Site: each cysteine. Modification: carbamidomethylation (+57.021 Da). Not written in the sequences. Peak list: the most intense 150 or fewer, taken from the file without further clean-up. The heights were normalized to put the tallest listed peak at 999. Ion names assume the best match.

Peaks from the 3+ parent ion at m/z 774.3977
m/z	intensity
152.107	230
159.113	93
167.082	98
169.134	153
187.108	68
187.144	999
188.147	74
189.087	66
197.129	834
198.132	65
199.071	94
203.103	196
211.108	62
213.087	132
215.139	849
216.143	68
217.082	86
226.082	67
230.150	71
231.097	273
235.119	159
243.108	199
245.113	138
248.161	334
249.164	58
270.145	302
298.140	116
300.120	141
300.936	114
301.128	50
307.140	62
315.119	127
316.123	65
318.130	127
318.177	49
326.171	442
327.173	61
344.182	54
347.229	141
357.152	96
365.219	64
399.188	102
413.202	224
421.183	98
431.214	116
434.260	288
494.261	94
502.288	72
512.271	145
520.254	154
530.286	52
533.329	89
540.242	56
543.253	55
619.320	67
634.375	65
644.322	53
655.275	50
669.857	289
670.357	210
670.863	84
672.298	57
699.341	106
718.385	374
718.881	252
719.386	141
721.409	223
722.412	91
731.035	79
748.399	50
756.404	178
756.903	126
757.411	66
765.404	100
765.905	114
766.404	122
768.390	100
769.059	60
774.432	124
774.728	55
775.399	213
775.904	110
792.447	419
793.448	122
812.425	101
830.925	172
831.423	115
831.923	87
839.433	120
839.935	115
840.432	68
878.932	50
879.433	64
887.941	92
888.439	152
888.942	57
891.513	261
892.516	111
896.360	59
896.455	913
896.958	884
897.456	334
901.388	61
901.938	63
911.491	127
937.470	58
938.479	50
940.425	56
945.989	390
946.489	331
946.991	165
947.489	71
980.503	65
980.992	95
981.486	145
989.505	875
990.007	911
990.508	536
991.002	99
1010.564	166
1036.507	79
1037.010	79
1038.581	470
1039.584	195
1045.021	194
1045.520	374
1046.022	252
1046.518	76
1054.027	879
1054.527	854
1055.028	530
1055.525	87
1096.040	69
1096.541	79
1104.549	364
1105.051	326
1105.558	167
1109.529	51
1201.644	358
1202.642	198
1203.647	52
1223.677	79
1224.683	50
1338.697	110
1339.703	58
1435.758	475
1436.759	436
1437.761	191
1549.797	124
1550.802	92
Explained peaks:
248.161: y2
347.229: y3
434.260: y4
533.329: y5
634.375: y6
721.409: y7
792.447: y8
891.513: y9
1038.581: y10
1201.644: y11
1338.697: y12
669.857: y12^2+
1435.758: y13
718.385: y13^2+
1549.797: y14
839.433: y15^2+
896.455: y16^2+
945.989: y17^2+
989.505: y18^2+
1054.027: y19^2+
1104.549: y20^2+
215.139: b2
344.182: b3
431.214: b4
530.286: b5
644.322: b6
230.150: y2-H2O
766.404: y14-H2O^2+
830.925: y15-NH3^2+
887.941: y16-NH3^2+
937.470: y17-NH3^2+
980.503: y18-H2O^2+
980.992: y18-NH3^2+
1045.021: y19-H2O^2+
1045.520: y19-NH3^2+
1096.040: y20-NH3^2+
197.129: b2-H2O
326.171: b3-H2O
413.202: b4-H2O
512.271: b5-H2O
187.144: a2
502.288: a5
768.390: precursor-H2O^3+
159.113: internal SV-CO
187.108: internal SV
189.087: internal ST
199.071: internal ES-H2O
203.103: internal TE-CO
213.087: internal TE-H2O
217.082: internal ES
231.097: internal TE
235.119: internal PH
243.108: internal NQ
300.120: internal TES-H2O
301.128: internal HY
318.130: internal TES
357.152: internal NQN
188.147: a2 13C
198.132: b2-H2O 13C
216.143: b2 13C
249.164: y2 13C
327.173: b3-H2O 13C
670.357: y12^2+ 13C
670.863: y12^2+ 13C2
718.881: y13^2+ 13C
719.386: y13^2+ 13C2
722.412: y7 13C
793.448: y8 13C
831.423: y15-NH3^2+ 13C
831.923: y15-NH3^2+ 13C2
839.935: y15^2+ 13C
840.432: y15^2+ 13C2
888.439: y16-NH3^2+ 13C
888.942: y16-NH3^2+ 13C2
892.516: y9 13C
896.958: y16^2+ 13C
897.456: y16^2+ 13C2
946.489: y17^2+ 13C
946.991: y17^2+ 13C2
947.489: y17^2+ 13C3
981.486: y18-NH3^2+ 13C
990.007: y18^2+ 13C
990.508: y18^2+ 13C2
991.002: y18^2+ 13C3
1039.584: y10 13C
1046.022: y19-NH3^2+ 13C
1046.518: y19-NH3^2+ 13C2
1054.527: y19^2+ 13C
1055.028: y19^2+ 13C2
1055.525: y19^2+ 13C3
1096.541: y20-NH3^2+ 13C
1105.051: y20^2+ 13C
1105.558: y20^2+ 13C2
1202.642: y11 13C
1203.647: y11 13C2
1339.703: y12 13C
1436.759: y13 13C
1437.761: y13 13C2
1550.802: y14 13C
Leading candidate: LTESVNQNPHYFVASTVSVTK (99%)
Modified residues: none | Calculated monoisotopic mass: 2320.1699 Da | Precursor error: +0.6 ppm | Backbone bonds with an ion: 19 of 20

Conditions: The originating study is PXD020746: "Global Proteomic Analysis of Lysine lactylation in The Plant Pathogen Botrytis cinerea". Sample conditions: organism: Botrytis cinerea; strain: B05.10; material: mycelium; genotype: wild type; medium: YEPD; extract: anti-lactyllysine enriched tryptic peptides. The enzyme used for digestion was trypsin. Instrument and fragmentation method: Q Exactive HF, HCD.